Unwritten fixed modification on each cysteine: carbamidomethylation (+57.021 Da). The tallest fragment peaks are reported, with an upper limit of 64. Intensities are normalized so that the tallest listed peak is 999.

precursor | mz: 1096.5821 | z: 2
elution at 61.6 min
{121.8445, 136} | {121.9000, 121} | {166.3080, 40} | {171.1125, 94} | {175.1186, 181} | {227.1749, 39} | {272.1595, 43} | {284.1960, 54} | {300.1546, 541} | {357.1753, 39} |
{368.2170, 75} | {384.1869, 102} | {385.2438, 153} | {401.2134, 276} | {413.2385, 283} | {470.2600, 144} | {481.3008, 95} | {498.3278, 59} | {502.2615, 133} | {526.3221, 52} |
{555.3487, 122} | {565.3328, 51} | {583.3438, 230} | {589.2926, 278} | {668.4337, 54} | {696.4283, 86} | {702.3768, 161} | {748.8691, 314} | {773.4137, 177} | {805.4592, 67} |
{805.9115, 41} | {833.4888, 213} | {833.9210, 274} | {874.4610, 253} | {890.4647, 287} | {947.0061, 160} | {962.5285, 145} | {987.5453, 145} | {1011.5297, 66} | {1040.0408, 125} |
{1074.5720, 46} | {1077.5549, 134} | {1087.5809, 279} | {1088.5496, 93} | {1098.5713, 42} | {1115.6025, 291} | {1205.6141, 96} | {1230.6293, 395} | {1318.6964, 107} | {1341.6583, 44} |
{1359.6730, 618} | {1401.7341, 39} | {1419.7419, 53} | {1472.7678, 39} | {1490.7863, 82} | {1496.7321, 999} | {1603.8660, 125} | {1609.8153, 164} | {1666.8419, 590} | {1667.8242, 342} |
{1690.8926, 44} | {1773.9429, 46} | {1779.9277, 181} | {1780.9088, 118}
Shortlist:
1. IGEILGLHEDQLTALSTPER, probability 0.99
Modified residues: none; Mass error: +0.5 ppm
Fragment ions:
{121.8445, 136} ? | {121.9000, 121} ? | {166.3080, 40} ? | {171.1125, 94} b2 | {175.1186, 181} y1 | {227.1749, 39} int. IL | {272.1595, 43} a3 | {284.1960, 54} int. ILG | {300.1546, 541} b3 | {357.1753, 39} int. DQL |
{368.2170, 75} ? | {384.1869, 102} y3-NH3 | {385.2438, 153} a4 | {401.2134, 276} y3 | {413.2385, 283} b4 | {470.2600, 144} ? | {481.3008, 95} ? | {498.3278, 59} a5 | {502.2615, 133} y4 | {526.3221, 52} b5 |
{555.3487, 122} a6 | {565.3328, 51} b6-H2O | {583.3438, 230} b6 | {589.2926, 278} y5 | {668.4337, 54} a7 | {696.4283, 86} b7 | {702.3768, 161} y6 | {748.8691, 314} y13^2+ | {773.4137, 177} y7 | {805.4592, 67} ? |
{805.9115, 41} ? | {833.4888, 213} b8 | {833.9210, 274} y15^2+ | {874.4610, 253} y8 | {890.4647, 287} y16^2+ | {947.0061, 160} y17^2+ | {962.5285, 145} b9 | {987.5453, 145} y9 | {1011.5297, 66} y18^2+ | {1040.0408, 125} y19^2+ |
{1074.5720, 46} ? | {1077.5549, 134} b10 | {1087.5809, 279} p-H2O^2+ | {1088.5496, 93} ? | {1098.5713, 42} y10-NH3 | {1115.6025, 291} y10 | {1205.6141, 96} b11 | {1230.6293, 395} y11 | {1318.6964, 107} b12 | {1341.6583, 44} y12-H2O |
{1359.6730, 618} y12 | {1401.7341, 39} b13-H2O | {1419.7419, 53} b13 | {1472.7678, 39} b14-H2O | {1490.7863, 82} b14 | {1496.7321, 999} y13 | {1603.8660, 125} b15 | {1609.8153, 164} y14 | {1666.8419, 590} y15 | {1667.8242, 342} ? |
{1690.8926, 44} b16 | {1773.9429, 46} b17-H2O | {1779.9277, 181} y16 | {1780.9088, 118} ?

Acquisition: Conditions of this sample: organism: Metallosphaera javensis and Candidatus Micrarchaeota ARM-1; material: whole cells; treatment: co-culture with symbiont ARM-1. Proteins were proteolysed with trypsin. The peptide ions were fragmented by HCD; the mass spectrometer was Orbitrap Exploris 480.